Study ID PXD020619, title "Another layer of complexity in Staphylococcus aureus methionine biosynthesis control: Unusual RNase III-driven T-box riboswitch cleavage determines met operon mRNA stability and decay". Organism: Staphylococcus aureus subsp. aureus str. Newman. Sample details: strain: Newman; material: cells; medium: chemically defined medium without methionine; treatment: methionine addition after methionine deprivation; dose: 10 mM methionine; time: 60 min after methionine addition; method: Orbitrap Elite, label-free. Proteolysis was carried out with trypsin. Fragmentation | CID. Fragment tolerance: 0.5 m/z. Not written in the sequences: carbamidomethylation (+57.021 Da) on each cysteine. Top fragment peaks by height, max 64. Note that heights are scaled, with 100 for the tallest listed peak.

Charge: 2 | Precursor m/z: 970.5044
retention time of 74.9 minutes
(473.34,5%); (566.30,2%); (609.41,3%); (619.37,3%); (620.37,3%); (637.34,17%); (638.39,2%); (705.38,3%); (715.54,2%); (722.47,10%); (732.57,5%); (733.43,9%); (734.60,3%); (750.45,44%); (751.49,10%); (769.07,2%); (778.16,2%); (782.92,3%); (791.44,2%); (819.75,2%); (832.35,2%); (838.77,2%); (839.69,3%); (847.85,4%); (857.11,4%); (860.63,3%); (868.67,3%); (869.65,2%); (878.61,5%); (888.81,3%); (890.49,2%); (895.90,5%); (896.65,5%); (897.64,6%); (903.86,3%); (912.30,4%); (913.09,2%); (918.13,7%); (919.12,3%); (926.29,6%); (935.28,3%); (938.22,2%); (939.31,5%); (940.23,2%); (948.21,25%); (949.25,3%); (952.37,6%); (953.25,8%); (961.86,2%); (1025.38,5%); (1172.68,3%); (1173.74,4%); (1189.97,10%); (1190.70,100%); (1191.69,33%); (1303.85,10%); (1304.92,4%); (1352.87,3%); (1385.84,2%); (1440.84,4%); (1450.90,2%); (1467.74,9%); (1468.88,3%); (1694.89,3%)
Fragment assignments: y4 = 473.34 | y6 +YD = 751.49 | y10 = 1190.70 | y11 +I = 1303.85 | y12 +H = 1440.84 | y13^2+ +N = 778.16 | y15^2+ +SN = 878.61 | b6 = 637.34 | b7 +I = 750.45 | b12 = 1352.87 | b13 +D = 1467.74 | b15 +NL = 1694.89 | y10-NH3 = 1173.74 | b6-H2O = 619.37 | b6-NH3 = 620.37 | b7-H2O = 732.57 | a6 = 609.41 | a7 = 722.47 | b7-NH3 or y6-H2O = 733.43 | b6 iso1 = 638.39 | y10 iso1 = 1191.69 | y11 iso1 = 1304.92 | b13 iso1 = 1468.88
Likeliest peptide: ALSNNHIPENVYDNLVK
ID confidence: high
Chemical formula: C85H134N24O28; Theoretical neutral mass: 1938.9799 Da; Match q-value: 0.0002; Protein match: Oligopeptidase F (NWMN_0870, A0A0H3KBV6); Organism: Staphylococcus aureus; Precursor neutral mass: 1938.994 Da; Stretches of unproven order: A1-L2, S3-N4, P8-V11, N14-L15, V16-K17